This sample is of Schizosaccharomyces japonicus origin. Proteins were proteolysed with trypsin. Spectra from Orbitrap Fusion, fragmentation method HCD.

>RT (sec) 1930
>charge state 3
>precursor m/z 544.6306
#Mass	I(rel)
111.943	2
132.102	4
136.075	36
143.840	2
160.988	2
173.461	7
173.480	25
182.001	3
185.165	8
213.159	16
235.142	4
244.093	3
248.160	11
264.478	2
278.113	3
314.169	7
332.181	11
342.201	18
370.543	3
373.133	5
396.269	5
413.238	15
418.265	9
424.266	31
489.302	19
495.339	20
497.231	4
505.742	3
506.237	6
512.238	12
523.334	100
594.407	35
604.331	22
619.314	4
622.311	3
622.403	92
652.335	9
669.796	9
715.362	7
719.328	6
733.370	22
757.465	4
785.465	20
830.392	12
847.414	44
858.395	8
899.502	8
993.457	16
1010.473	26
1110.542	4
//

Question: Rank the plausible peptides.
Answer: {"RGPLVVYNEDAGITK": "99%"}

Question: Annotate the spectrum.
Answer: 136.075 (imm. Y), 185.165 (internal-LV-CO), 213.159 (internal-LV), 244.093 (internal-NE), 248.160 (y2+), 278.113 (internal-YN), 373.133 (internal-EDAG), 396.269 (a4+), 418.265 (y4+), 424.266 (b4+), 489.302 (y5+), 495.339 (a5+), 497.231 (y9-NH3++), 505.742 (y9++), 523.334 (b5+), 594.407 (a6+), 604.331 (y6+), 622.403 (b6+), 715.362 (y7-H2O+), 733.370 (y7+), 757.465 (a7+), 785.465 (b7+), 830.392 (y8-NH3+), 847.414 (y8+), 899.502 (b8+), 993.457 (y9-NH3+), 1010.473 (y9+)

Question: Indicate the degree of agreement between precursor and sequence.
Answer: Against the calculated m/z of 544.6299, the error is +1.3 ppm.